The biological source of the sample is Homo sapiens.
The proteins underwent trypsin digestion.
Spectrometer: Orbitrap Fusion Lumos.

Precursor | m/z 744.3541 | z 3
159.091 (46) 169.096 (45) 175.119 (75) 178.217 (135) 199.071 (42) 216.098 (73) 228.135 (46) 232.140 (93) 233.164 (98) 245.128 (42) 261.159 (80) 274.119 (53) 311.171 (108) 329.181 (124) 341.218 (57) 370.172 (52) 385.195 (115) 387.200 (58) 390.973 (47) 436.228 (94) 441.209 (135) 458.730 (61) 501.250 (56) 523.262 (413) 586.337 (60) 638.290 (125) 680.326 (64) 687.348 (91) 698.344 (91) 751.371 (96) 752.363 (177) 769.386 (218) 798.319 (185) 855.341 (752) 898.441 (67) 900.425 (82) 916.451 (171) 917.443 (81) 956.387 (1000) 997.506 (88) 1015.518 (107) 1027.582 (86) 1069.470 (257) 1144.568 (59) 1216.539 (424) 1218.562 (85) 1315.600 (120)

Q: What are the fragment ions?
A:
  956.39 y9
  855.34 y8
  1216.54 y11
  523.26 y5
  1069.47 y10
  769.39 b8
  798.32 y7
  752.36 b8-NH3
  916.45 b9
  441.21 internal PASNA
  638.29 y6
  329.18 b3
  1315.60 y12
  311.17 b3-H2O
  1015.52 b10
  233.16 internal FI-CO
  751.37 b8-H2O
  436.23 y4
  232.14 y2
  698.34 b7
  997.51 b10-H2O
  261.16 internal FI
  175.12 y1
  216.10 b2
  898.44 b9-H2O
  1144.57 b11-H2O
  370.17 internal PASN
  169.10 internal PA
  199.07 b2-NH3

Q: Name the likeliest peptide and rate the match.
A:
* QSLPASNAFVFITGC(cam)DSGFGR: very strong, 99%